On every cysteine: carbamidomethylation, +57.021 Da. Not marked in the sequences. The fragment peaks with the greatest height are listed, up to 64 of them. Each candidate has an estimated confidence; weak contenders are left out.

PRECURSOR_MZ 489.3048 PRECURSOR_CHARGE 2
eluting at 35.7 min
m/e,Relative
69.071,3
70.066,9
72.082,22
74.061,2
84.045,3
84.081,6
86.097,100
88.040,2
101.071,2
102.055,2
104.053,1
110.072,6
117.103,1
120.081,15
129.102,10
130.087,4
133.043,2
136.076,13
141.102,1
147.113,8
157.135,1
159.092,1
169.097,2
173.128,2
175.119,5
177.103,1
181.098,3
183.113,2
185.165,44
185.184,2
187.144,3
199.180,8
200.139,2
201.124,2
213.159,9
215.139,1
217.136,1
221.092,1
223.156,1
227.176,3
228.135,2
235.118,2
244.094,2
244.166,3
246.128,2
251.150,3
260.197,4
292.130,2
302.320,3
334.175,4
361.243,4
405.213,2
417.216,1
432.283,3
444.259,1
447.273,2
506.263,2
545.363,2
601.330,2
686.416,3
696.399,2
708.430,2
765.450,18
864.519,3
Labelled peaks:
* 147.11 = y1
* 260.20 = y2
* 361.24 = y3
* 432.28 = y4
* 545.36 = y5
* 708.43 = y6
* 765.45 = y7
* 864.52 = y8
* 213.16 = b2
* 129.10 = y1-H2O
* 130.09 = y1-NH3
* 185.17 = a2
* 187.14 = int TL-CO
* 215.14 = int TL
* 221.09 = int GY
* 334.18 = int GYL
* 405.21 = int GYLA
* 72.08 = imm. V
* 74.06 = imm. T
* 84.08 = imm. K-NH3
* 86.10 = imm. L/I
* 136.08 = imm. Y
Ranked matches:
1) IVGYLATLK: firm
Modifications: none
Monoisotopic mass: 976.5957 Da
Precursor mass error: -0.7 ppm
Cleavages seen: 8 of 8
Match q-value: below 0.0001

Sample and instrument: The sample was prepared from Giardia duodenalis assemblage B. Conditions of this sample: strain: WBC6; material: trophozoites; genotype: wild type (untransfected); medium: modified TYI-S-33. Protease for the digest: trypsin. Fragmentation by HCD; spectra measured on Q Exactive HF.